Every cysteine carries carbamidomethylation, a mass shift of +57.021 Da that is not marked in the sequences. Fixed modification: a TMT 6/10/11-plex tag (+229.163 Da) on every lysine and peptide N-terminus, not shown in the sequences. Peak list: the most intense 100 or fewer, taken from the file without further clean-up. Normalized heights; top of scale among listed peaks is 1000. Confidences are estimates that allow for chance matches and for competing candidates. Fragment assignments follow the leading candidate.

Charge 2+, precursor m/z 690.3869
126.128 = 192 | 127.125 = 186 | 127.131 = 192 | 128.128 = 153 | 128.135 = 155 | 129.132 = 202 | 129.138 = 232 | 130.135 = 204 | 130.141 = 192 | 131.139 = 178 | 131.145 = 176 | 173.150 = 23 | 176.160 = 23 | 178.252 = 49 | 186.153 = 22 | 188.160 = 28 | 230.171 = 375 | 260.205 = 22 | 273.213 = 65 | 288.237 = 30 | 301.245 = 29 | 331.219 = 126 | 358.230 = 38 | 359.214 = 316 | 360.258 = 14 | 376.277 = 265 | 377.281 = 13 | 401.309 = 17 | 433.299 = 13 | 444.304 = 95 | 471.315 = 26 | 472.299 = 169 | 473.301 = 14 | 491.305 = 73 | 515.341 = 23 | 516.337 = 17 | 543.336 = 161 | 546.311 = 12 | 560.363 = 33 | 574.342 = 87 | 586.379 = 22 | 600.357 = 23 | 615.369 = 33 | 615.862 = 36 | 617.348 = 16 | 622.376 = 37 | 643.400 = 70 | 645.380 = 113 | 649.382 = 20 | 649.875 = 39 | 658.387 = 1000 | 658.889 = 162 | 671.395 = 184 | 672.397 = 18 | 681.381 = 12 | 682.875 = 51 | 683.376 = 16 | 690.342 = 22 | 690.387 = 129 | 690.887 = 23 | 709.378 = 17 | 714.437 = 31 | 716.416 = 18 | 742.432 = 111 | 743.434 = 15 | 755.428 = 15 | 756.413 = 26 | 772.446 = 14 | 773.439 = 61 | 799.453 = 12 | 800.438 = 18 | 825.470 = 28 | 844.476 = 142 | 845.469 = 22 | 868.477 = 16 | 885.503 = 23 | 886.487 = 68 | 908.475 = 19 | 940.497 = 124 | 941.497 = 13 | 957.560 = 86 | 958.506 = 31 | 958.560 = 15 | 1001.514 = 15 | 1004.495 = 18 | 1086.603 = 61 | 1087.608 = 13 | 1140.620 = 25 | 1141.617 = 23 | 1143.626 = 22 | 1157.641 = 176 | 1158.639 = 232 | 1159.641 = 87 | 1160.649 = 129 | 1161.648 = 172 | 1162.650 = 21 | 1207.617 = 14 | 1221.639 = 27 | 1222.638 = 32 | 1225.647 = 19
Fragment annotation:
  658.387 prec-CH4SO++
  230.171 tag ion
  359.214 b1
  376.277 y1
  129.138 reporter
  130.135 reporter
  129.132 reporter
  130.141 reporter
  126.128 reporter
  127.131 reporter
  127.125 reporter
  671.395 b4
  131.139 reporter
  131.145 reporter
  472.299 b2
  658.889 prec-CH4SO++ iso1
  543.336 b3
  128.135 reporter
  128.128 reporter
  844.476 y6-CH4SO
  690.387 prec++
  331.219 a1
  940.497 b7-CH4SO
  645.380 y4-CH4SO
  742.432 b5
  444.304 a2
  574.342 y3-CH4SO
  957.560 y7-CH4SO
  491.305 y2
  643.400 a4
  773.439 y5-CH4SO
  714.437 a5
  825.470 b6-CH4SO
  690.887 prec++ iso1
  515.341 a3
  908.475 y6
  672.397 b4 iso1
  1004.495 b7
  709.378 y4
  958.560 y7-CH4SO iso1
  743.434 b5 iso1
  473.301 b2 iso1
  941.497 b7-CH4SO iso1
  377.281 y1 iso1
  681.381 prec-H2O++
Ranking: {"EIAQAM(ox)DK": "99%"}
Mods: oxidation on M6
Chemical formula: C53[13C]8H104N12[15N]2O19S
Calculated mass: 1378.7532 Da
Explained intensity: 75%
Bonds covered: 7 of 7
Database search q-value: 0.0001
Protein match: CoA-substrate-specific enzyme activase (Dhaf_2933, B8FYN3)
Residues: 819-826
Organism: Desulfitobacterium hafniense

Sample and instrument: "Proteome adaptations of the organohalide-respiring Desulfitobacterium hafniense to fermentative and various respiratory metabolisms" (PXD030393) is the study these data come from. The specimen is from Desulfitobacterium hafniense DCB-2. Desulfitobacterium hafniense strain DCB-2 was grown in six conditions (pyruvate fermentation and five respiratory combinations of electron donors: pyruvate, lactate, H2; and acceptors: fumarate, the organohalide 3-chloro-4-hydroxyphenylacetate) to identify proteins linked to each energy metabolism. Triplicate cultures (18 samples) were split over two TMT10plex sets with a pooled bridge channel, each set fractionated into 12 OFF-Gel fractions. Sample conditions: strain: DCB-2; material: cells; extract: OFF-Gel peptide fraction; fraction: 01. Proteins were subjected to digestion with trypsin. Instrument: Orbitrap Fusion Lumos, HCD.